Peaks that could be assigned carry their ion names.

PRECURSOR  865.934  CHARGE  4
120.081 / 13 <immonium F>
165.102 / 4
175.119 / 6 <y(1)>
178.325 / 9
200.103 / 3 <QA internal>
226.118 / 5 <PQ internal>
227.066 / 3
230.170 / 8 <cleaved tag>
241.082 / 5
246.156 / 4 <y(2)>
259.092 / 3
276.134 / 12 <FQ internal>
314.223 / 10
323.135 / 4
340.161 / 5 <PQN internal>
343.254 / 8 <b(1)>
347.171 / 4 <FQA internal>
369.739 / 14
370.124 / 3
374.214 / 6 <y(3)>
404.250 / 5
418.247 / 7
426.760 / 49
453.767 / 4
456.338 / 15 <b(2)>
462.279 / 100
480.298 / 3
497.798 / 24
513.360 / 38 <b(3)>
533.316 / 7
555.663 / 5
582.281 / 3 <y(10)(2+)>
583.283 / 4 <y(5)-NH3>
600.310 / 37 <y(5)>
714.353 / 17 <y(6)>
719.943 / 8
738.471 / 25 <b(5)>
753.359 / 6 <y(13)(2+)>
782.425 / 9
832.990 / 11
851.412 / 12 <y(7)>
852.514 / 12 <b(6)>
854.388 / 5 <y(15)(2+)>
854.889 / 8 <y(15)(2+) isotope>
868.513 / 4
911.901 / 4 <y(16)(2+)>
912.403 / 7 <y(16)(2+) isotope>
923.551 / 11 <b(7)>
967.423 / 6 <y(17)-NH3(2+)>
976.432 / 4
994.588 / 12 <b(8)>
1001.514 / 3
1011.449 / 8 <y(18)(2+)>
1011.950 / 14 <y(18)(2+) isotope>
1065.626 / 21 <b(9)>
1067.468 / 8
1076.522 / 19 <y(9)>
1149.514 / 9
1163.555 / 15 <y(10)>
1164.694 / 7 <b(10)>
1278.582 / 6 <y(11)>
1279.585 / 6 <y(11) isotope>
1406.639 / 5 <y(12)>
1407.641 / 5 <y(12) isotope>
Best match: [TMT6plex]-LLGPQNAAAVFQAQN[Deamidated]SDVQDSPQHNPEQAR
Assignment confidence: fairly high, 85%
Also possible: [TMT6plex]-LLGPQNAAAVFQAQNSDVQDSPQHNPEQAR selected as M+1, very low, 5%; [TMT6plex]-LLGPQNAAAVFQAQ[Deamidated]NSDVQDSPQHNPEQAR, very low, 5%
Modified residues: a TMT 6/10/11-plex tag on the N-terminus and deamidation on N15
Molecular formula: C144[13C]4H231N44[15N]O51
Calculated monoisotopic mass: 3459.6970 Da
Intensity explained: 56%
Bond coverage: 23 of 29
Protein: Myotilin (Myot, Q9JIF9)
Protein positions: 188-217
Protein's organism: Mus musculus
Order taken from the database: P4-Q5, F11-Q12, A13-Q14, S16-D17, P22-Q23, P26-E27

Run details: Organism: Mus musculus. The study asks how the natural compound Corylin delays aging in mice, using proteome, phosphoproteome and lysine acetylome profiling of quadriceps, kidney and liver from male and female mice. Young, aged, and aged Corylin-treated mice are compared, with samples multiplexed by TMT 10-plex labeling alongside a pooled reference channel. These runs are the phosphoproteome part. Experimental condition: strain: C57BL/6J; material: quadriceps muscle; extract: TiO2 phosphopeptide enrichment (acetyl-lysine flow-through); sex: male; mixed groups: young, aged, aged + Corylin, pooled reference. The digesting enzyme was trypsin. These spectra were measured on Orbitrap Fusion Lumos.